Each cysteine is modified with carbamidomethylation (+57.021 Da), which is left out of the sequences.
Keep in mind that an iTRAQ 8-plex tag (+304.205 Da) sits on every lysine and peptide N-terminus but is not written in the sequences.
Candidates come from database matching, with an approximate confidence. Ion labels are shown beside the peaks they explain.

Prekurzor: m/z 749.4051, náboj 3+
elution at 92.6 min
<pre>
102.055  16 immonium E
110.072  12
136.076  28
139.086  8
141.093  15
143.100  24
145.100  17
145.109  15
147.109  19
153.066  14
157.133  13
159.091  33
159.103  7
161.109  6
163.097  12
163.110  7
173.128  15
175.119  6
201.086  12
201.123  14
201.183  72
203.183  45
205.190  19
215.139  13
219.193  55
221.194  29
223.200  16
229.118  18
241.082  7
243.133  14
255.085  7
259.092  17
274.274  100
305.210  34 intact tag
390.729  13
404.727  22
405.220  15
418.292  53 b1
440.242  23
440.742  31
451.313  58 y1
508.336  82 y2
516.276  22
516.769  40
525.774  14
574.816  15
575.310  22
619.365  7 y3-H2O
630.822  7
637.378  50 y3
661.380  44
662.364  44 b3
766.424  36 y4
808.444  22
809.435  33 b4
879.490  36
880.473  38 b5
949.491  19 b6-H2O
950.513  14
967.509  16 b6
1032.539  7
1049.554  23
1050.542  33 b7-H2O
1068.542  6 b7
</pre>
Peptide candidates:
1. LQ[Deamidated]DFASTVEALEEGK	probable
Mods: deamidation on Q2
Monoisotopic mass: 2245.1939 Da
Error: -0.2 ppm
Explained intensity: 33%
Bonds covered: 10 of 14
Protein match: Myosin-11 (MYH11, P35749)

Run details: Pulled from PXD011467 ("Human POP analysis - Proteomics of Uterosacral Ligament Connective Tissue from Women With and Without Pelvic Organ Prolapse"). The specimen is from Homo sapiens. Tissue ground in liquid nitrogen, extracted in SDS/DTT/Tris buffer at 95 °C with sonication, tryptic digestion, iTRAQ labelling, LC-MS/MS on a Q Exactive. Conditions of this sample: material: uterosacral ligament connective tissue. The proteins underwent trypsin digestion. Mass spectrometer used: Q Exactive.